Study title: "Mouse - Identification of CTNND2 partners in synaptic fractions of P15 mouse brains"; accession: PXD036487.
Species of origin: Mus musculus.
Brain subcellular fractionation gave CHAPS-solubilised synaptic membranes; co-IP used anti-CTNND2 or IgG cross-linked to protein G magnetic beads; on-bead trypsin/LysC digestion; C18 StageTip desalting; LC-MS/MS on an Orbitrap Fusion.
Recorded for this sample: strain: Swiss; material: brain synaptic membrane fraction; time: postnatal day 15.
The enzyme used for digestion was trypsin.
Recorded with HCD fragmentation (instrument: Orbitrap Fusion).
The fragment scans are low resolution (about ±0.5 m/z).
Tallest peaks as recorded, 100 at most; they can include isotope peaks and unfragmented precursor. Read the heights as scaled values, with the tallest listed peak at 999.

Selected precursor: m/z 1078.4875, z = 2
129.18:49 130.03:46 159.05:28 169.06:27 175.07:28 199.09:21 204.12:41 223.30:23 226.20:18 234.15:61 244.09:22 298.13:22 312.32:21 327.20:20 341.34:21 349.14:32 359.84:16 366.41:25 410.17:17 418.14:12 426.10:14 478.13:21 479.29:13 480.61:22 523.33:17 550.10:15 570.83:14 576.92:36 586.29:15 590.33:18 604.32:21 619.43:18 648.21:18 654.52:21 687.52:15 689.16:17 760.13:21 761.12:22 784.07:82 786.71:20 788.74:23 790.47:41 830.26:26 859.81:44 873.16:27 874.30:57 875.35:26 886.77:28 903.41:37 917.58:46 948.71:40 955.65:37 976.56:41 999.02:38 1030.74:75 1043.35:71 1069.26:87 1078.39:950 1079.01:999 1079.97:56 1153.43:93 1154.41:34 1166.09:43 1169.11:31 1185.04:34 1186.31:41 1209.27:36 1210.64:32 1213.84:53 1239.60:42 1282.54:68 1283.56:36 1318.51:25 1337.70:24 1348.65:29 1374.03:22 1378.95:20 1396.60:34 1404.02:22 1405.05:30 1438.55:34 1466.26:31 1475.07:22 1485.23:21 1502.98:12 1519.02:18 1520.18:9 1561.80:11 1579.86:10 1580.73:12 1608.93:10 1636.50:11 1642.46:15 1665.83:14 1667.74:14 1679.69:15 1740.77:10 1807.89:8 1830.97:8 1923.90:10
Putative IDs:
1) LLDRFDYDDEPEAVEDSK [secure]
Modified residues: none | Elemental formula: C93H138N22O37 | Precursor error: +0.5 ppm | Species: Mus musculus | Measured neutral mass: 2154.960 Da | Order not shown by the fragments: L1-D6, Y7-D9, P11-E12, S17-K18
Labelled peaks: y1-H2O 129.18; a2 199.09; y2 234.15; y3 349.14; y4 478.13; y6 648.21; b13++ 790.47; y8 874.30; y8 M+1 875.35; parent-H2O++ 1069.26; b9 1153.43; b9 M+1 1154.41; b10 1282.54; b10 M+1 1283.56; y12 1396.60; b13 1579.86; b13 M+1 1580.73; b15 1807.89